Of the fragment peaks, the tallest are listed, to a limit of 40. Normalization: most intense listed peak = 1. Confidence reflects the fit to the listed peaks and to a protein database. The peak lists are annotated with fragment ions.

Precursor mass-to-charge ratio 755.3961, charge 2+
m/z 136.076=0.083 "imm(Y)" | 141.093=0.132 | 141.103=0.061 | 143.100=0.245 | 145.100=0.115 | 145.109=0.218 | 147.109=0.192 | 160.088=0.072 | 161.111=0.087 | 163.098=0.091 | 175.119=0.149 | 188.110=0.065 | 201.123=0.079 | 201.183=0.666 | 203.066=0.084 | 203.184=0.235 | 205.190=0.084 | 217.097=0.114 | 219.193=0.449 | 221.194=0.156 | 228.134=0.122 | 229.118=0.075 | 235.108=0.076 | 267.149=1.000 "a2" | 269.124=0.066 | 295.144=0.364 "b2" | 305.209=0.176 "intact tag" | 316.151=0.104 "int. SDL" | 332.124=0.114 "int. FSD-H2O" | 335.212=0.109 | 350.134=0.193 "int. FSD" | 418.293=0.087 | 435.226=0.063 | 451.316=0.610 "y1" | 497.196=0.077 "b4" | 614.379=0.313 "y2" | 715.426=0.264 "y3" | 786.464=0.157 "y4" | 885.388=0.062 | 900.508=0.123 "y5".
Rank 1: FFSDLNATYK[+304.2054]
Probability correct: 0.99
Elemental formula: C64[13C]7H104N15[15N]O20
Calculated monoisotopic mass: 1508.7818 Da
Intensity explained: 48%
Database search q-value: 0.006
Source protein: 1,4-alpha-glucan branching enzyme GlgB (glgB, B0JGF9)
Position in protein: 628-637
Protein's organism: Microcystis aeruginosa
Precursor neutral mass: 1508.778 Da

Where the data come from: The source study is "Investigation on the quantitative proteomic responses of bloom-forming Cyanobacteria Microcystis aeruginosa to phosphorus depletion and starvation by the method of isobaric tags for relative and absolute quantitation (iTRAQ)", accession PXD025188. The specimen is from Microcystis aeruginosa. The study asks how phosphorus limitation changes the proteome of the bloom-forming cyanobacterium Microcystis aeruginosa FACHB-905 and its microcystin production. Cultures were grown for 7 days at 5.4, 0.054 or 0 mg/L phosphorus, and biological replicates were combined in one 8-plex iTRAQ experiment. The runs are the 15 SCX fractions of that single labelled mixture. Recorded for this sample: strain: FACHB-905; material: cells; medium: BG-11 with varied phosphorus; time: 7 days; mixed conditions: phosphorus 5.4 mg/L (2 replicates), 0.054 mg/L (3 replicates), 0 mg/L (3 replicates); fraction: SCX fraction 5. Protein digestion was performed with trypsin. The fragmentation method was HCD, and the measurements were made on Q Exactive HF.